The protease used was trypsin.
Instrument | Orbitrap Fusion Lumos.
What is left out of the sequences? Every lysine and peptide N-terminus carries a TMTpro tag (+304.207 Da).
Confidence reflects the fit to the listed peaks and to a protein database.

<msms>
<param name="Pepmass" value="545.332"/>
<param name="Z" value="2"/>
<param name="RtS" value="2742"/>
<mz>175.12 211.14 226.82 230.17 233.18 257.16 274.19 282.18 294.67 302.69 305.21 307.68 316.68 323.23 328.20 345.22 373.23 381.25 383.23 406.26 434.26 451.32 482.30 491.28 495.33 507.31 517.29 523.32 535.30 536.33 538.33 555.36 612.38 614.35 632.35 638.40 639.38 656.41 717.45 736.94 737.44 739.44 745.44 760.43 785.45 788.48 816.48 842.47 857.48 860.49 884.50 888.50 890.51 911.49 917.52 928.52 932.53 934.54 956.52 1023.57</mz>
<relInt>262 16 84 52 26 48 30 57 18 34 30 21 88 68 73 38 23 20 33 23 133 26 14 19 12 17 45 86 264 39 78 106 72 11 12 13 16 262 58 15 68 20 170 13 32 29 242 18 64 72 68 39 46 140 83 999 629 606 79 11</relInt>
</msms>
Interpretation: ETPIAVR - 99%
Elemental formula: C42[13C]7H85N11[15N]2O14; Bonds covered: 6 of 6; Neutral mass: 1088.649 Da; Order not fixed by the main ion series: none
Annotated peaks: 175.12 -> y(1), 257.16 -> y(2)-NH3, 274.19 -> y(2), 282.18 -> internal-PIA, 305.21 -> intact tag, 328.20 -> y(3)-NH3, 345.22 -> y(3), 381.25 -> internal-PIAV, 383.23 -> internal-TPIA, 406.26 -> a(1), 434.26 -> b(1), 507.31 -> a(2), 517.29 -> b(2)-H2O, 535.30 -> b(2), 536.33 -> parent-H2O 2+, 538.33 -> y(5)-NH3, 555.36 -> y(5), 614.35 -> b(3)-H2O, 632.35 -> b(3), 638.40 -> y(6)-H2O, 639.38 -> y(6)-NH3, 656.41 -> y(6), 717.45 -> a(4), 745.44 -> b(4), 788.48 -> a(5), 816.48 -> b(5)